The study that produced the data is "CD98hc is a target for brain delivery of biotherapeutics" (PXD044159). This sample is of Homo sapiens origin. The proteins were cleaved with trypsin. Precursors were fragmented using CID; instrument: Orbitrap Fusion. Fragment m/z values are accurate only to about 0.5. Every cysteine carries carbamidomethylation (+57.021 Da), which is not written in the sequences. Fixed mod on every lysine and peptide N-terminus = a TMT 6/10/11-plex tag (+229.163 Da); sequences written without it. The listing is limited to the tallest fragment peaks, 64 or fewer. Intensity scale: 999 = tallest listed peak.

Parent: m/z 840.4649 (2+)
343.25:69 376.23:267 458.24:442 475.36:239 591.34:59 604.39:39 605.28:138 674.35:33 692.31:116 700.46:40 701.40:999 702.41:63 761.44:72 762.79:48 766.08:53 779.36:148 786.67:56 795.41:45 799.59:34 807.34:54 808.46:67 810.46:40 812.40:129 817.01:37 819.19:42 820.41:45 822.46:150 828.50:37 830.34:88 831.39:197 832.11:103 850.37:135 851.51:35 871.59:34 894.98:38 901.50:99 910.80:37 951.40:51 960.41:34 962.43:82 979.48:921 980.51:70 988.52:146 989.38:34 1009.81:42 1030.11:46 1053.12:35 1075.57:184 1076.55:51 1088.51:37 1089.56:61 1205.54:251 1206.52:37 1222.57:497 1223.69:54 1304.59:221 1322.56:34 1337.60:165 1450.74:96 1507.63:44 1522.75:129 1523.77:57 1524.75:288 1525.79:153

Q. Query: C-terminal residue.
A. Lysine (K)

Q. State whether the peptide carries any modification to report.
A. No modification to report.

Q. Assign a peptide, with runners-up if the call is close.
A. LDFSSAEPEVK (prob. 99%)

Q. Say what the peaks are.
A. b1 = 343.25, y1 = 376.23, b2 = 458.24, y2 = 475.36, y3 = 604.39, b3 = 605.28, b4-H2O = 674.35, b4 = 692.31, y4 = 701.40, y4+i = 702.41, b5-H2O = 761.44, b5 = 779.36, y5-H2O = 812.40, y5 = 830.34, p-H2O²⁺ = 831.39, b6 = 850.37, b6+i = 851.51, y6 = 901.50, a7 = 951.40, b7-NH3 = 962.43, b7 = 979.48, b7+i = 980.51, y7 = 988.52, y7+i = 989.38, y8 = 1075.57, b9 = 1205.54, b9+i = 1206.52, y9 = 1222.57, y9+i = 1223.69, b10 = 1304.59, y10 = 1337.60

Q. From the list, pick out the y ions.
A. y1, y2, y3, y4, y5, y6, y7, y8, y9 and y10.

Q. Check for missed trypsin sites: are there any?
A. Count: 0.

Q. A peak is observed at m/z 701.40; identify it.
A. The m/z 701.40 peak is y4, meaning the last 4 residues (PEVK), charge 1+.

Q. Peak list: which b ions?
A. b1, b2, b3, b4, b5, b6, b7, b9 and b10.